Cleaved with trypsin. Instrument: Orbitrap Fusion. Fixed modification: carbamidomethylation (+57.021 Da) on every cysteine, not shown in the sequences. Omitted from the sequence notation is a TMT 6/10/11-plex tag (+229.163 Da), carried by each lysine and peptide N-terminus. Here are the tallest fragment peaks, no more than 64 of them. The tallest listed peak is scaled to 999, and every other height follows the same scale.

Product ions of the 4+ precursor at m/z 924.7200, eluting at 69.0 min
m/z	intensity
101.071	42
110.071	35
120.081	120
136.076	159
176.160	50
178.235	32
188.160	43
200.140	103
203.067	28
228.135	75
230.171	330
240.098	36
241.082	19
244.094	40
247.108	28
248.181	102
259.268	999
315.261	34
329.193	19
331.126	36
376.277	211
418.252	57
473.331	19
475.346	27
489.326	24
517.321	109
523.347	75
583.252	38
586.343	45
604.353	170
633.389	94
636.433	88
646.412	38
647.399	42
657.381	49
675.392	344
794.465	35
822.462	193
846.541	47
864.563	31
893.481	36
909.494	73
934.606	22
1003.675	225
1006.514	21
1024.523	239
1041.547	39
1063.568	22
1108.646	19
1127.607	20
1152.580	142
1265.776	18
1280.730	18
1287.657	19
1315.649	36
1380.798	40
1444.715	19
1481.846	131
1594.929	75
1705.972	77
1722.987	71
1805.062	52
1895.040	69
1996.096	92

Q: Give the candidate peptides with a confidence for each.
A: STVSAFSDQYQQETGDQLTDFN[Deamidated]KGNVK
P(correct): 95%

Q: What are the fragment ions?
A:
101.071: immonium Q
120.081: immonium F
136.076: immonium Y
203.067: int(SD)
230.171: intact tag
244.094: int(DQ)
331.126: int(SDQ)
376.277: y1
418.252: b2
475.346: y2
489.326: a3
517.321: b3
586.343: b4-H2O
604.353: b4
633.389: y7^2+
646.412: y4
647.399: a5
657.381: b5-H2O
675.392: b5
794.465: a6
822.462: b6
909.494: b7
1003.675: y5
1006.514: b8-H2O
1024.523: b8
1152.580: b9
1265.776: y7
1287.657: a10
1315.649: b10
1380.798: y8
1481.846: y9
1594.929: y10
1705.972: y11-NH3
1722.987: y11
1895.040: y13
1996.096: y14

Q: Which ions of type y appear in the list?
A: y1, y2, y4, y5, y7, y8, y9, y10, y11, y13 and y14.

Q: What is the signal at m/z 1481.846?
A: The annotation at m/z 1481.846 is y9, which stands for the last 9 residues (TDFNKGNVK), charge 1+.

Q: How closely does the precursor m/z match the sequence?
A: Referenced to the computed m/z of 924.7216, the error is -1.7 ppm.

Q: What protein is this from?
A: NH(3)-dependent NAD(+) synthetase (nadE, P08164), residues 110 to 136.